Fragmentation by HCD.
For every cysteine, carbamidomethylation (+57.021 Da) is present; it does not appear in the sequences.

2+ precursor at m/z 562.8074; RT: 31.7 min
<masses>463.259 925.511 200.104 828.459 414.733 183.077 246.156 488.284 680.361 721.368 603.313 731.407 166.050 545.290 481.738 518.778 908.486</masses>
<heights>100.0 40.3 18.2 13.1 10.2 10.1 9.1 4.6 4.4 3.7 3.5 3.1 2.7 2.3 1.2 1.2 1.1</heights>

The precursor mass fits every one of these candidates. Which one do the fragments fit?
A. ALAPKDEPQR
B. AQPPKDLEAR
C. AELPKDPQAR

Option B. Tally of matched b and y ions: 0 for A, 9 for B and 1 for C.

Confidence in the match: almost certain, 99%
Annotated peaks:
- y2, 246.156
- y4, 488.284
- y5, 603.313
- y6, 731.407
- y7, 828.459
- y7++, 414.733
- y8, 925.511
- y8++, 463.259
- b2, 200.104
- y8-NH3, 908.486
- y9-NH3++, 518.778
- b2-NH3, 183.077
- int(PPKDLE), 680.361